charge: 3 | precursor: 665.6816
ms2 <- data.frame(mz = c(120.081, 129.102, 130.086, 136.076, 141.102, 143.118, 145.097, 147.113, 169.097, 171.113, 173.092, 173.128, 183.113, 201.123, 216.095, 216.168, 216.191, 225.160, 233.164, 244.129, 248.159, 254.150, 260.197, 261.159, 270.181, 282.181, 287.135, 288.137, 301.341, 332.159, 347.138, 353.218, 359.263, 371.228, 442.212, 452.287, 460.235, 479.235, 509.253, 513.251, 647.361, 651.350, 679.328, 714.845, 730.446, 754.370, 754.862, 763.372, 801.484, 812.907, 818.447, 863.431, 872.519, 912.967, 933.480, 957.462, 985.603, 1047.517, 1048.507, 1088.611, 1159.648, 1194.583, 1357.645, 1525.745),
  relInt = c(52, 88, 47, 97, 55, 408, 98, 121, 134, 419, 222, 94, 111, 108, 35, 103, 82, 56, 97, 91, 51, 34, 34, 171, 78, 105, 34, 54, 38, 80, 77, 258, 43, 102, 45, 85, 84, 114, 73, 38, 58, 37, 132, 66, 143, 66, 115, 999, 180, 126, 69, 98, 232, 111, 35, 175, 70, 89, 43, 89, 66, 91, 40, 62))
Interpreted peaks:
120.081,imm. F
129.102,y1-H2O
130.086,y1-NH3
136.076,imm. Y
141.102,int(PA-CO)
143.118,a2
145.097,int(AT-CO)
147.113,y1
169.097,int(PA)
171.113,b2
173.092,int(AT)
173.128,int(VT-CO)
183.113,int(VT-H2O)
201.123,int(VT)
216.095,int(SQ)
248.159,y2
270.181,b3
332.159,int(PAY)
353.218,b4-H2O
371.228,b4
452.287,b5-H2O
679.328,y11^2
714.845,y12^2
754.370,y13-H2O^2
754.862,y13-NH3^2
763.372,y13^2
812.907,y14^2
818.447,y7
863.431,y15^2
912.967,y16^2
933.480,y8
1047.517,y9
1194.583,y10
1357.645,y11
1525.745,y13
Suggested sequence: AVVTVPAYFNDSQRQATK
Probability correct: 0.99
Not ruled out: none in contention
Modifications: none | Elemental formula: C88H139N25O28 | Calculated monoisotopic mass: 1994.0221 Da | Precursor mass error: +0.4 ppm | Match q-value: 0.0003 | Protein match: Heat shock cognate 71 kDa protein (Hspa8, P63017) | Protein positions: 142-159 | Species: Mus musculus | Precursor neutral mass: 1994.023 Da | Residues the ladder does not order: A1-V2, S12-A16

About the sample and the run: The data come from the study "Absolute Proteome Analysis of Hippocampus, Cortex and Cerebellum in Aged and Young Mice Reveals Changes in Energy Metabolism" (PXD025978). The sample analysed here came from Mus musculus. Experimental condition: strain: C57BL/10J; extract: SDS lysate, MED FASP LysC and trypsin digest. Cleaved with trypsin. Precursors were fragmented using HCD; instrument: Q Exactive HF.